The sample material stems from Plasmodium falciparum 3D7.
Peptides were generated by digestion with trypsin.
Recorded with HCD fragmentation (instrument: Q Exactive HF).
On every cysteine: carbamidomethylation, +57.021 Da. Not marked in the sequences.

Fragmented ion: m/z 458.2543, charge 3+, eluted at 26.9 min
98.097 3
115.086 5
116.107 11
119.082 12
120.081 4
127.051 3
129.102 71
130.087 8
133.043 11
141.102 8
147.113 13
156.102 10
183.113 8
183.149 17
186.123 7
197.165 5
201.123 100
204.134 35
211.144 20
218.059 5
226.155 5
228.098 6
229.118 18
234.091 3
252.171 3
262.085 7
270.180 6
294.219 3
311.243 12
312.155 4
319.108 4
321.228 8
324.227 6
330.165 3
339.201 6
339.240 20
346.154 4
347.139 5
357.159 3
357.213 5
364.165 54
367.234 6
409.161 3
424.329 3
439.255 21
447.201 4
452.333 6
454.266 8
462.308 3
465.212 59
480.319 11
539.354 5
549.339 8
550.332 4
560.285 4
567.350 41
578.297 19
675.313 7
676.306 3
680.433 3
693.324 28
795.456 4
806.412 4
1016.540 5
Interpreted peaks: 147.113 -> y1, 204.134 -> y2, 364.165 -> y3, 465.212 -> y4, 578.297 -> y5, 693.324 -> y6, 806.412 -> y7, 1016.540 -> y9, 229.118 -> b2, 357.213 -> b3, 454.266 -> b4, 567.350 -> b5, 680.433 -> b6, 795.456 -> b7, 129.102 -> y1-H2O, 130.087 -> y1-NH3, 186.123 -> y2-H2O, 346.154 -> y3-H2O, 347.139 -> y3-NH3, 447.201 -> y4-H2O, 560.285 -> y5-H2O, 675.313 -> y6-H2O, 339.201 -> b3-H2O, 549.339 -> b5-H2O, 201.123 -> a2, 539.354 -> a5, 183.149 -> internal-PL-CO, 211.144 -> internal-PL, 218.059 -> internal-CG, 226.155 -> internal-KP, 234.091 -> internal-TC-CO, 262.085 -> internal-TC, 312.155 -> internal-DLT-H2O, 319.108 -> internal-TCG, 324.227 -> internal-PLL, 330.165 -> internal-DLT, 339.240 -> internal-IKP, 439.255 -> internal-PLLD, 133.043 -> imm(C(cam))
Top hit: DIKPLLDLTCGK (0.99)
Formula: C60H105N15O19S; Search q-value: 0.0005; Protein's organism: Plasmodium falciparum; Precursor neutral mass: 1371.741 Da; Termini: one end was not made by the enzyme; Residues whose order the peaks leave open: D1-I2